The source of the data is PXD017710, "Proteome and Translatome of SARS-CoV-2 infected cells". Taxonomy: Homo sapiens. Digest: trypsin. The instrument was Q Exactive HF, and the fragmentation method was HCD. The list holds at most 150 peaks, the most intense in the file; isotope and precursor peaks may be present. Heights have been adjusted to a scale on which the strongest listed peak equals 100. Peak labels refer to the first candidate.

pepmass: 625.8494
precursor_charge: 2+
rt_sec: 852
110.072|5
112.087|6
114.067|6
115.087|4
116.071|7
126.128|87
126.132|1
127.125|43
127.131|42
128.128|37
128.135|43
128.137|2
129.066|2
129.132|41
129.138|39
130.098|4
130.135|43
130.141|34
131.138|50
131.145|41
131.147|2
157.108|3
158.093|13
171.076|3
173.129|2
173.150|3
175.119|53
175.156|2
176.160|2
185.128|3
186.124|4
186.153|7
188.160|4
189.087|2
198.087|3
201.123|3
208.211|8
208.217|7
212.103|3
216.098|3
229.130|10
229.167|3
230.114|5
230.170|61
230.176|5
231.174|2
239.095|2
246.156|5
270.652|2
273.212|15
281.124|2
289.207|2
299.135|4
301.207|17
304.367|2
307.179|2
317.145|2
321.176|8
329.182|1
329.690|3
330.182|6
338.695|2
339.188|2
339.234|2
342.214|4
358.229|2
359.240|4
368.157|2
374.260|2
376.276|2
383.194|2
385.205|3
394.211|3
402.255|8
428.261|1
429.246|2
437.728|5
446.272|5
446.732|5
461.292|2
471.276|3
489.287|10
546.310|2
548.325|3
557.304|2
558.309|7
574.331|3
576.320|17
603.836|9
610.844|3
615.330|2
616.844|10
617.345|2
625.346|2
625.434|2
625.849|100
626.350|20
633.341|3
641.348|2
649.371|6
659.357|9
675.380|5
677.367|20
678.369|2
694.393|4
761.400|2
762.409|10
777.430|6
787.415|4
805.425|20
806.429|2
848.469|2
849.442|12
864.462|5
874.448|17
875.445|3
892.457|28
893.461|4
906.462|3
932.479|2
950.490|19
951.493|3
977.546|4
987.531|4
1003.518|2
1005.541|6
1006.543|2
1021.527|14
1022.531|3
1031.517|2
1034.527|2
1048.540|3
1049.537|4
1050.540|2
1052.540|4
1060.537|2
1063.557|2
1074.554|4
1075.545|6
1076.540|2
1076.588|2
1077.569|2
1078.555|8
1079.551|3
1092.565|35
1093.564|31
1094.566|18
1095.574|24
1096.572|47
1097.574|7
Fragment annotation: 175.119 is y1 +R; 246.156 is y2 +A; 359.240 is y3 +L; 446.272 is y4 +S; 574.331 is y5 +Q; 675.380 is y6 +T; 762.409 is y7 +S; 849.442 is y8 +S; 950.490 is y9 +T; 301.207 is b1 +(+229.16)-A; 402.255 is b2 +T; 489.287 is b3 +S; 576.320 is b4 +S; 677.367 is b5 +T; 805.425 is b6 +Q; 892.457 is b7 +S; 1005.541 is b8 +L; 1076.588 is b9 +A; 157.108 is y1-H2O; 158.093 is y1-NH3; 229.130 is y2-NH3; 342.214 is y3-NH3; 428.261 is y4-H2O; 429.246 is y4-NH3; 557.304 is y5-NH3; 932.479 is y9-H2O; 471.276 is b3-H2O; 558.309 is b4-H2O; 659.357 is b5-H2O; 787.415 is b6-H2O; 874.448 is b7-H2O; 987.531 is b8-H2O; 273.212 is a1; 374.260 is a2; 461.292 is a3; 548.325 is a4; 649.371 is a5; 777.430 is a6; 864.462 is a7; 977.546 is a8; 616.844 is precursor-H2O²⁺; 625.849 is precursor²⁺; 171.076 is internal TS-H2O; 173.129 is internal SL-CO; 185.128 is internal LA; 189.087 is internal TS; 198.087 is internal QS-H2O; 201.123 is internal SL; 212.103 is internal TQ-H2O; 216.098 is internal QS; 230.114 is internal TQ; 299.135 is internal STQ-H2O; 317.145 is internal STQ; 329.182 is internal QSL; 112.087 is imm R-NH3; 230.170 is tag ion; 126.128 is reporter ion; 126.132 is reporter ion; 127.125 is reporter ion; 127.131 is reporter ion; 128.128 is reporter ion; 128.135 is reporter ion; 128.137 is reporter ion; 129.132 is reporter ion; 129.138 is reporter ion; 130.135 is reporter ion; 130.141 is reporter ion; 131.138 is reporter ion; 131.145 is reporter ion; 131.147 is reporter ion; 231.174 is tag ion+i; 617.345 is precursor-H2O²⁺+i; 626.350 is precursor²⁺+i; 678.369 is b5+i; 806.429 is b6+i; 875.445 is b7-H2O+i; 893.461 is b7+i; 951.493 is y9+i; 1006.543 is b8+i
Peptide: (+229.16)-ATSSTQSLAR 0.99
Calculated monoisotopic mass: 1249.6829 Da
Backbone bonds with an ion: 9 of 9
Source protein: Nuclear mitotic apparatus protein 1 (NUMA1, Q14980)
Location: 1850-1859
Species: Homo sapiens
Order not shown by the fragments: none